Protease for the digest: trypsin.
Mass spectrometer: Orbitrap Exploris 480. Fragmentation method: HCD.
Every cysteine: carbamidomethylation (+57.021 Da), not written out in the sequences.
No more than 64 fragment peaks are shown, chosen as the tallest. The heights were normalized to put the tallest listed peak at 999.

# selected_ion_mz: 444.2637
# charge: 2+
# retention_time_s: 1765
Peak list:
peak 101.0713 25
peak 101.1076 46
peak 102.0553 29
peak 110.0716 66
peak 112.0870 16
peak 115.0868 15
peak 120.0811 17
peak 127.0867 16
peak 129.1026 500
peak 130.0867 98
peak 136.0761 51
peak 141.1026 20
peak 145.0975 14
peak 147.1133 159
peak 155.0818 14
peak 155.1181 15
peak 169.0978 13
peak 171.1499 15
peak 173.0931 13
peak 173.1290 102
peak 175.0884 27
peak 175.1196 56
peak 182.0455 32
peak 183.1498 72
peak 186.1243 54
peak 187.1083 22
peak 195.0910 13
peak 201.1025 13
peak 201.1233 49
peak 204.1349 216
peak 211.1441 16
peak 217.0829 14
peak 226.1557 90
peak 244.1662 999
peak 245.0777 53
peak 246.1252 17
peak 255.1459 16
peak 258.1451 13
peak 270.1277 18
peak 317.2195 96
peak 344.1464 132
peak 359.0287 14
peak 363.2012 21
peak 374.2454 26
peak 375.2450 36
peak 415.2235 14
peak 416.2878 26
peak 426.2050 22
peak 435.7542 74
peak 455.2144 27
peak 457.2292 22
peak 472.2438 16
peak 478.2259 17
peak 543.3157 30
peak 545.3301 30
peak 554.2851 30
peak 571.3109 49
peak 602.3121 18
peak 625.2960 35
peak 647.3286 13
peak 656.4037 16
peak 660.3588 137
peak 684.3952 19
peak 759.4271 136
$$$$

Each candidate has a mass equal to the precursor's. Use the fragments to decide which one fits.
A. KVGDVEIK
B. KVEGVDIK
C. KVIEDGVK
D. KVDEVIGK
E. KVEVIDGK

KVDEVIGK, listed as D.

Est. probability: 99%
Ions assigned: 101.1076: a1; 102.0553: imm E; 129.1026: y1-H2O; 130.0867: y1-NH3; 147.1133: y1; 186.1243: y2-H2O; 187.1083: y2-NH3; 204.1349: y2; 211.1441: b2-NH3; 317.2195: y3; 344.1464: int VDE; 416.2878: y4; 435.7542: precursor-NH3^2+; 455.2144: b4-NH3; 457.2292: int DEVI; 472.2438: b4; 543.3157: a5; 545.3301: y5; 554.2851: b5-NH3; 571.3109: b5; 656.4037: a6; 660.3588: y6; 684.3952: b6; 759.4271: y7